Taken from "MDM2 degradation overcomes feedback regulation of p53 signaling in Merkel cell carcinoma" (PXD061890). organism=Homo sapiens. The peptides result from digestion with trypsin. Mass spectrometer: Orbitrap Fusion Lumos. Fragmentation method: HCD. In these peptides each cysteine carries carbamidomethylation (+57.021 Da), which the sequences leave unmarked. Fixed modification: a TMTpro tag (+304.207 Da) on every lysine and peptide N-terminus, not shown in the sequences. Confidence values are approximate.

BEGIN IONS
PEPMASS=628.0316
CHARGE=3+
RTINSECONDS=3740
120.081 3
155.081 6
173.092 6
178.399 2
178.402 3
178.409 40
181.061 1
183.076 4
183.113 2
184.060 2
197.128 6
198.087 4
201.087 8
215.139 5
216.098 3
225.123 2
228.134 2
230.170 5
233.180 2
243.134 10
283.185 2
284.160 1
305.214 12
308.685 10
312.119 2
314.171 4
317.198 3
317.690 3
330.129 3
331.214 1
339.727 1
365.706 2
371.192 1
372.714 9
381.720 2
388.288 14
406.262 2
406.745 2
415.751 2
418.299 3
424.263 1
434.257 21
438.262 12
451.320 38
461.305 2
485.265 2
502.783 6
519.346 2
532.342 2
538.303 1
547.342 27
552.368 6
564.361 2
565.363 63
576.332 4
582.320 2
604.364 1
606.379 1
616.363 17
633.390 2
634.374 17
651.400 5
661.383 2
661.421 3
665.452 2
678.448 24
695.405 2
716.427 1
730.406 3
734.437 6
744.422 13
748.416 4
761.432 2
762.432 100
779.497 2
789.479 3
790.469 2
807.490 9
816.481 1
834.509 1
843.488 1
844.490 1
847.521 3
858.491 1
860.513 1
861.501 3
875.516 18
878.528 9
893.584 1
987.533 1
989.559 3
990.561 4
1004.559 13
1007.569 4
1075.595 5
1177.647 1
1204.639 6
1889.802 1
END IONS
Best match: ELSQIEAELNK [high, 99%]
Modified residues: only the fixed ones | Organism: Homo sapiens | Measured neutral mass: 1881.073 Da | Order taken from the database: none
Explained peaks:
173.092	EA-CO internal
183.076	EA-H2O internal
198.087	SQ-H2O internal
201.087	EA internal
215.139	IE-CO internal
216.098	SQ internal
225.123	IE-H2O internal
228.134	LN internal
243.134	IE internal
283.185	y_2++
305.214	intact tag
312.119	EAE-H2O internal
314.171	IEA internal
330.129	EAE internal
331.214	y_3-NH3++
339.727	y_3++
371.192	QIE internal
406.262	a_1
434.257	b_1
451.320	y_1
519.346	a_2
547.342	b_2
565.363	y_2
606.379	a_3
616.363	b_3-H2O
634.374	b_3
661.421	y_3-NH3
678.448	y_3
734.437	a_4
744.422	b_4-H2O
762.432	b_4
789.479	y_4-H2O
790.469	y_4-NH3
807.490	y_4
847.521	a_5
858.491	b_5-NH3
860.513	y_5-H2O
861.501	y_5-NH3
875.516	b_5
878.528	y_5
987.533	b_6-NH3
989.559	y_6-H2O
990.561	y_6-H2O isotope
1004.559	b_6
1007.569	y_6
1075.595	b_7
1204.639	b_8